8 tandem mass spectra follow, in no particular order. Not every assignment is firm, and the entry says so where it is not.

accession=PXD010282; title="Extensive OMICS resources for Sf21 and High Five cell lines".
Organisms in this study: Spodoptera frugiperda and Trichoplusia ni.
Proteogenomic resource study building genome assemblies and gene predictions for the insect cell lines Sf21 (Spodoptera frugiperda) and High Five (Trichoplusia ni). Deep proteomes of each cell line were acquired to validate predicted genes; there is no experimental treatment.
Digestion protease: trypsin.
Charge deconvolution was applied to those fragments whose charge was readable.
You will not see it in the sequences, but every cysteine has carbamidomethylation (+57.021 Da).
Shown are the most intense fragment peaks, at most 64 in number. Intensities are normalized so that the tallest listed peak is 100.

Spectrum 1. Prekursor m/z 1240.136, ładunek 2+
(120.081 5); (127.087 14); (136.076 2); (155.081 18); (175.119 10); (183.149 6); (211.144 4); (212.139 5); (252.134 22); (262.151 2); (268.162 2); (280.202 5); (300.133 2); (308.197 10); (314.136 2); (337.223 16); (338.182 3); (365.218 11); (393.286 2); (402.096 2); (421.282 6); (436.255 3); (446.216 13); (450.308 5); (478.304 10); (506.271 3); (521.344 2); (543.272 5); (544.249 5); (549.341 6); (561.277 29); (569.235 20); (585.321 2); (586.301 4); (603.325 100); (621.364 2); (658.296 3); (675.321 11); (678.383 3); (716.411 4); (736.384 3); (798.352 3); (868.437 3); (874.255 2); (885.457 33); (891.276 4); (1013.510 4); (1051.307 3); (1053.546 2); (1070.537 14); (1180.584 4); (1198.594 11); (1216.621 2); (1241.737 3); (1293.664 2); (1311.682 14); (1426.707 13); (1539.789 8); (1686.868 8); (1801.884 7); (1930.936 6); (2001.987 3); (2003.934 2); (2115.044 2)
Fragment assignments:
  175.119 y1
  262.151 y2
  561.277 y4
  675.321 y5
  885.457 y7
  1013.510 y8
  1070.537 y9
  1198.594 y10
  1311.682 y11
  1426.707 y12
  1539.789 y13
  1686.868 y14
  1801.884 y15
  1930.936 y16
  2001.987 y17
  2115.044 y18
  155.081 b2
  252.134 b3
  365.218 b4
  478.304 b5
  549.341 b6
  678.383 b7
  446.216 y3-H2O
  543.272 y4-H2O
  544.249 y4-NH3
  658.296 y5-NH3
  868.437 y7-NH3
  1180.584 y10-H2O
  1293.664 y11-H2O
  127.087 a2
  337.223 a4
  450.308 a5
  521.344 a6
  183.149 internal PI-CO
  211.144 internal PI
  300.133 internal PW(ox)
  308.197 internal PPI
  421.282 internal PPIL
  621.364 internal PPILAE
  120.081 Imm-F
Plausible peptides:
* GPPILAEDFLDIQGQPINPW(ox)SR - 60%
* GPPILAEDFLDIQGQPINP(ox)WSR - 10%
* something else - 30%

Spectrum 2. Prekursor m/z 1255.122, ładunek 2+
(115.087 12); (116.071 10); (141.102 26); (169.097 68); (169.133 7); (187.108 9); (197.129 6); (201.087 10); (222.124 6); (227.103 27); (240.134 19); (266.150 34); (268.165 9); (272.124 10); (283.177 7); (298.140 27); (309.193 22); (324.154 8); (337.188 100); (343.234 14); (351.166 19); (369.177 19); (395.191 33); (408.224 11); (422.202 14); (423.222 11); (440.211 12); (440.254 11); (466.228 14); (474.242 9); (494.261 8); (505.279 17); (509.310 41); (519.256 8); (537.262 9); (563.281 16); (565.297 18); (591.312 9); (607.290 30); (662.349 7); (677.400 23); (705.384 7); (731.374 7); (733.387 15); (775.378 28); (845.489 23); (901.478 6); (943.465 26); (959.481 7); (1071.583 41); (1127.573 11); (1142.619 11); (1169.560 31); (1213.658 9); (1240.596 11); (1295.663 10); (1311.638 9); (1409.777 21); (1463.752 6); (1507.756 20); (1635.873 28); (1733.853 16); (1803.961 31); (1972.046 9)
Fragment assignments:
  343.234 y3
  607.290 y5
  775.378 y7
  943.465 y9
  1169.560 y11
  1240.596 y12
  1311.638 y13
  1507.756 y15
  1733.853 y17
  201.087 b2
  272.124 b3
  369.177 b4
  440.211 b5
  537.262 b6
  509.310 y5-H3PO4
  677.400 y7-H3PO4
  845.489 y9-H3PO4
  1071.583 y11-H3PO4
  1142.619 y12-H3PO4
  1213.658 y13-H3PO4
  1409.777 y15-H3PO4
  1635.873 y17-H3PO4
  1803.961 y19-H3PO4
  1972.046 y21-H3PO4
  351.166 b4-H2O
  422.202 b5-H2O
  519.256 b6-H2O
  141.102 internal AP-CO
  169.097 internal AP
  169.133 internal PV-CO
  197.129 internal PV
  227.103 internal PE
  240.134 internal AAP
  266.150 internal PAP
  268.165 internal PVA
  298.140 internal APE
  324.154 internal PEP
  337.188 internal APAP
  395.191 internal PAPE
  423.222 internal PEPV
  494.261 internal PEPVA
  505.279 internal PAPAPA
  563.281 internal PAPAPE
  565.297 internal PEPVAA
  591.312 internal PAPEPV
Plausible peptides:
* EAAPAPAPAPEPVAAPEPAPAPS(ph)PVK - 99%
Mods: phosphorylation on S23; Theoretical neutral mass: 2508.2302 Da; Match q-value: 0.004; Order not shown by the fragments: E1-A2, A7-A9, P10-E11, P12-V13, P16-E17, P18-A19, P20-A21, P22-S23, P24-K26

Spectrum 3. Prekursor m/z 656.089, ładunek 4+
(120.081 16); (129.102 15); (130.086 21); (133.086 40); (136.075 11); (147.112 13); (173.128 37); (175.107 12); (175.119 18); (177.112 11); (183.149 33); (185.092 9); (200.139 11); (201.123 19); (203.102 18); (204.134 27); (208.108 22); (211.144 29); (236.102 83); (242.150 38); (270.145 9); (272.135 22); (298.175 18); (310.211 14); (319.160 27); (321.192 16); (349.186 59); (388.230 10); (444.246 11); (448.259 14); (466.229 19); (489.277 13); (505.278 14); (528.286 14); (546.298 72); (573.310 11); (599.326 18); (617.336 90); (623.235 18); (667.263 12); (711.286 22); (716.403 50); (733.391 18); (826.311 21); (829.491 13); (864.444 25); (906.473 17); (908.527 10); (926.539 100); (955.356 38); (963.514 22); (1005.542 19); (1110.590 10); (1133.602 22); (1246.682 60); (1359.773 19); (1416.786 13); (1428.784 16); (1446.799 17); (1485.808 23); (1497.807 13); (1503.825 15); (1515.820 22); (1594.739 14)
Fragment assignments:
  175.119 y1
  388.230 y3
  489.277 y4
  546.298 y5
  617.336 y6
  716.403 y7
  829.491 y8
  926.539 y9
  203.102 b2
  444.246 b4
  711.286 b6
  826.311 b7
  955.356 b8
  272.135 y2-NH3
  528.286 y5-H2O
  599.326 y6-H2O
  908.527 y9-H2O
  185.092 b2-H2O
  298.175 b3-H2O
  175.107 a2
  310.211 internal VPL
Plausible peptides:
* TTIQDQDELSSLLQVPLVAGTVNR and an aluminium ion in place of three protons (+23.958 Da), position not fixed by the fragments - 90%

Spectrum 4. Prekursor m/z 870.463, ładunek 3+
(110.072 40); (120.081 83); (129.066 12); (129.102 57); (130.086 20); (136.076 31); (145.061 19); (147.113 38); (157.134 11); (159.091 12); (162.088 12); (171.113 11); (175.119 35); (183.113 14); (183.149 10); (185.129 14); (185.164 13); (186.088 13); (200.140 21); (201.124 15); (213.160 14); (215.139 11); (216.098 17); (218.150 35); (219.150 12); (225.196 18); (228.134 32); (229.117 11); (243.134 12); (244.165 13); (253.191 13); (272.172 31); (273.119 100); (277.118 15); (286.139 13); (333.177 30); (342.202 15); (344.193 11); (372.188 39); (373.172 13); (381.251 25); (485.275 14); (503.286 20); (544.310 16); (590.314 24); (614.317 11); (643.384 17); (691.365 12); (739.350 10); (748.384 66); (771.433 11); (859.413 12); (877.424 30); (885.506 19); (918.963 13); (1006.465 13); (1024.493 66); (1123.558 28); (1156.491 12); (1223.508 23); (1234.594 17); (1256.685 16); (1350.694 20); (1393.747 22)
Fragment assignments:
  147.113 y1
  218.150 y2
  333.177 y3
  503.286 y5
  590.314 y6
  691.365 y7
  748.384 y8
  877.424 y9
  1024.493 y10
  1123.558 y11
  1350.694 y13
  145.061 b2
  273.119 b3
  372.188 b4
  485.275 b5
  614.317 b6
  1256.685 b13
  129.102 y1-H2O
  130.086 y1-NH3
  200.140 y2-H2O
  201.124 y2-NH3
  859.413 y9-H2O
  1234.594 y12-NH3
  344.193 a4
  171.113 internal AV
  185.164 internal VL-CO
  186.088 internal GQ
  213.160 internal VL
  215.139 internal LE-CO
  228.134 internal QV
  229.117 internal EV
  243.134 internal LE
  277.118 internal FE
  286.139 internal GID
  342.202 internal VLE
  373.172 internal EVSG
  120.081 Imm-F
Plausible peptides:
* SGQVLEVSGTKAVVQVFEGTSGIDAK with an M+3 precursor - 99%
Mods: none; Theoretical neutral mass: 2605.3599 Da; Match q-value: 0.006; Order not shown by the fragments: S1-G2, V7-V13, V14-Q15, G22-I23

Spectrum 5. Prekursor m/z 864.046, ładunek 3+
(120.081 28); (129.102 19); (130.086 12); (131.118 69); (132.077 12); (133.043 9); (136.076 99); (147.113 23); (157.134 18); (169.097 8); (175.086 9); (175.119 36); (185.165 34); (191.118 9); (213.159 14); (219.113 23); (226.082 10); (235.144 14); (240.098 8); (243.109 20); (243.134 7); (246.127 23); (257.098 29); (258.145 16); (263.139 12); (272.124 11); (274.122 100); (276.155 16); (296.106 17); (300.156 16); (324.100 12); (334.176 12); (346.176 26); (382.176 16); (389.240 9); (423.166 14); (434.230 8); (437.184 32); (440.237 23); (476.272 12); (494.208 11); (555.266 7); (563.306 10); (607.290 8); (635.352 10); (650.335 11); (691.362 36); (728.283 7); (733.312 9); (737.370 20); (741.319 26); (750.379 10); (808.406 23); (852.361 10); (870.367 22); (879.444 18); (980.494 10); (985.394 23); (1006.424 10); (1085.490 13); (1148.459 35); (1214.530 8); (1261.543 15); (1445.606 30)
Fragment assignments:
  147.113 y1
  276.155 y2
  389.240 y3
  476.272 y4
  563.306 y5
  650.335 y6
  737.370 y7
  808.406 y8
  879.444 y9
  980.494 y10
  274.122 b2
  437.184 b3
  607.290 b5
  1006.424 b8
  129.102 y1-H2O
  130.086 y1-NH3
  258.145 y2-H2O
  246.127 a2
  334.176 internal YVA
  494.208 internal CYVA
  120.081 Imm-F
  133.043 Imm-C(cam)
  136.076 Imm-Y
Plausible peptides:
* LCYVALDFEQEM(ox)ATAASSSSLEK and an aluminium ion in place of three protons (+23.958 Da), position not fixed by the fragments - 90%

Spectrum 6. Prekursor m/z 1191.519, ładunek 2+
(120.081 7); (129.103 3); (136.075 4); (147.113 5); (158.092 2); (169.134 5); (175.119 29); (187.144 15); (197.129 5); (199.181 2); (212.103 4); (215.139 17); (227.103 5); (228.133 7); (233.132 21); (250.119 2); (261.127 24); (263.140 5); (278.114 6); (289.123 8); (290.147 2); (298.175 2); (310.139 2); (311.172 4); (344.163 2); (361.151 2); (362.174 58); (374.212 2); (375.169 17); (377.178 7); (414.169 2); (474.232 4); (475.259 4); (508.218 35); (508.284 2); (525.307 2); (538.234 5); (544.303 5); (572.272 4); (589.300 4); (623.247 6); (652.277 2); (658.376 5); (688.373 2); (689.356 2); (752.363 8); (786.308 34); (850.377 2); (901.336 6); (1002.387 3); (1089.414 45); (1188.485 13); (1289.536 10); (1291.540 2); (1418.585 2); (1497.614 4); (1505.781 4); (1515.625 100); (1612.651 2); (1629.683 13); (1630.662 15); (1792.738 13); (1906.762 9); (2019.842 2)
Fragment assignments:
  175.119 y1
  290.147 y2
  377.178 y3
  508.218 y4
  623.247 y5
  786.308 y6
  901.336 y7
  1002.387 y8
  1089.414 y9
  1188.485 y10
  1289.536 y11
  1418.585 y12
  1515.625 y13
  1629.683 y14
  1792.738 y15
  1906.762 y16
  2019.842 y17
  215.139 b2
  362.174 b3
  475.259 b4
  589.300 b5
  752.363 b6
  158.092 y1-NH3
  1497.614 y13-H2O
  1612.651 y14-NH3
  197.129 b2-H2O
  298.175 b3-CH4SO
  344.163 b3-H2O
  525.307 b5-CH4SO
  572.272 b5-NH3
  187.144 a2
  212.103 internal NP
  227.103 internal PE
  228.133 internal IN
  233.132 internal IM(ox)-CO
  250.119 internal NY-CO
  261.127 internal IM(ox)
  278.114 internal NY
  374.212 internal IM(ox)I
  375.169 internal M(ox)IN
  538.234 internal M(ox)INY
  136.075 Imm-Y
Plausible peptides:
* TIM(ox)INYNPETVSTDYDMSDR with an M+1 precursor - 99%
Mods: oxidation on M3; Theoretical neutral mass: 2380.0199 Da; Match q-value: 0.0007; Order not shown by the fragments: T1-I2

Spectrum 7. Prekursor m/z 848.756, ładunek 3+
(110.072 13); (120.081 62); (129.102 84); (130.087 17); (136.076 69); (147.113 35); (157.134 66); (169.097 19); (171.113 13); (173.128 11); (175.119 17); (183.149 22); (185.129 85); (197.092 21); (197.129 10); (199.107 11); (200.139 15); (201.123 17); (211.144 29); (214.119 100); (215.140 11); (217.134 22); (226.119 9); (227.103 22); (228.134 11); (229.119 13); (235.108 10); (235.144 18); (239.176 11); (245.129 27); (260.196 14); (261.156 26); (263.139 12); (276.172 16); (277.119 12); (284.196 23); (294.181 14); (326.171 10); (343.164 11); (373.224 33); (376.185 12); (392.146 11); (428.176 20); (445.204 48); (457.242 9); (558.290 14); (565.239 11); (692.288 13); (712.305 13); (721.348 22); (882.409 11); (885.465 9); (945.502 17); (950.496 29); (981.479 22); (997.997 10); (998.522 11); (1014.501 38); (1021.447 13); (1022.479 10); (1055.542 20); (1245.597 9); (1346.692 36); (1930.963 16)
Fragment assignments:
  147.113 y1
  294.181 y2
  457.242 y3
  1014.501 y8
  185.129 b2
  284.196 b3
  129.102 y1-H2O
  130.087 y1-NH3
  276.172 y2-H2O
  950.496 y8-CH4SO
  157.134 a2
  110.072 Imm-H
  120.081 Imm-F
  136.076 Imm-Y
Plausible peptides:
* ALVYTPSN(deam)EHFGIVPLEAM(ox)YFK with an M+1 precursor - 75%
* something else - 25%

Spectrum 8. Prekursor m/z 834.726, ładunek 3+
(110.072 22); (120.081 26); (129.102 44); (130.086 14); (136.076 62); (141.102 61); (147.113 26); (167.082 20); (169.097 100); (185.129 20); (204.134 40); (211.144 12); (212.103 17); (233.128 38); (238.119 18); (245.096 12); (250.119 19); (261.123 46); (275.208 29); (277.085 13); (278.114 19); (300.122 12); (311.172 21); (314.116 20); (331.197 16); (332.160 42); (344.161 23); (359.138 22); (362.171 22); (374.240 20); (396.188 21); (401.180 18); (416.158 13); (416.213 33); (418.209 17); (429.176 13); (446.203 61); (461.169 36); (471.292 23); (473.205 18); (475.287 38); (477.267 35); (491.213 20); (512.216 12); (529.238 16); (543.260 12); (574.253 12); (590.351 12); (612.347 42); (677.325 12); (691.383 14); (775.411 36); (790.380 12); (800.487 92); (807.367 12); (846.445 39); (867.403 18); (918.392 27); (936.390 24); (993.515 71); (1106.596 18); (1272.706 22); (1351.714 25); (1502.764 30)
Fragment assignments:
  147.113 y1
  204.134 y2
  374.240 y4
  475.287 y5
  612.347 y6
  775.411 y7
  846.445 y8
  993.515 y9
  1106.596 y10
  169.097 b2
  332.160 b3
  446.203 b4
  543.260 b5
  807.367 b7
  129.102 y1-H2O
  130.086 y1-NH3
  1502.764 y14-CH4SO
  429.176 b4-NH3
  918.392 b8-H2O
  141.102 a2
  418.209 a4
  212.103 internal NP
  233.128 internal PY-CO
  250.119 internal YN-CO
  261.123 internal PY
  277.085 internal M(ox)E
  278.114 internal YN
  344.161 internal PYT-H2O
  362.171 internal PYT
  461.169 internal EPSM(ox)
  491.213 internal PYTE
  574.253 internal PSM(ox)EI
  110.072 Imm-H
  120.081 Imm-F
  136.076 Imm-Y
Plausible peptides:
* PAYNPYTEPSM(ox)EIFAYHTGLGK - 95%
Mods: oxidation on M11; Theoretical neutral mass: 2501.1573 Da; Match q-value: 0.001; Order not shown by the fragments: P1-A2, Y6-T7, E8-E12, G19-L20